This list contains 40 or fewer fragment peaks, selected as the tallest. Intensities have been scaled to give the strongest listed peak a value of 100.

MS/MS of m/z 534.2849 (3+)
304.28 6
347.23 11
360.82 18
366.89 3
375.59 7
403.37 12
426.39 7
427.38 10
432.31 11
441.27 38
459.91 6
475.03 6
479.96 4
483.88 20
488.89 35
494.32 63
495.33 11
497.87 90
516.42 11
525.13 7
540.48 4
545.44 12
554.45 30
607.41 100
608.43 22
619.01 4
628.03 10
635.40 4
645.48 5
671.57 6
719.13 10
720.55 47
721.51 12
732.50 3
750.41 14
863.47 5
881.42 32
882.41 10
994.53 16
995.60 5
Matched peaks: y(3) 347.23 | y(4) 494.32 | y(5) 607.41 | y(5) 2+ 304.28 | y(6) 720.55 | y(6) 2+ 360.82 | y(7) 2+ 426.39 | y(8) 2+ 483.88 | b(6) 635.40 | b(7) 2+ 375.59 | b(8) 881.42 | b(8) 2+ 441.27 | b(9) 994.53 | b(9) 2+ 497.87 | b(10) 2+ 554.45 | b(11) 2+ 628.03 | b(12) 2+ 671.57 | b(7)-H2O 2+ 366.89 | b(8)-H2O 863.47 | b(8)-H2O 2+ 432.31 | b(9)-H2O 2+ 488.89 | b(10)-H2O 2+ 545.44 | b(11)-H2O 2+ 619.01 | b(13)-H2O 2+ 719.13 | b(7) or y(13) 2+ 750.41 | y(4) isotope 495.33 | y(5) isotope 608.43 | y(6) isotope 721.51 | b(8) isotope 882.41 | b(9) isotope 995.60
Proposed sequence: TAHLPDDMLLFSIK (confidence 99%)
Mods: none
Formula: C73H117N17O21S
Calculated mass: 1599.8331 Da
Matched intensity: 91%
Backbone bonds with an ion: 7 of 13

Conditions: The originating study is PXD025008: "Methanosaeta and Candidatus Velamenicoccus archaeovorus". Recorded for this sample: run type: fraction series; organism: Methanosaeta and Candidatus Velamenicoccus archaeovorus (enrichment culture); material: cells; medium: methanogenic medium with limonene as carbon source; fraction: gel slice 10. Peptides were generated by digestion with trypsin. Tandem mass spectra were obtained on LTQ Orbitrap Velos by means of CID fragmentation. Fragment masses are of low resolution, good to about 0.5 m/z.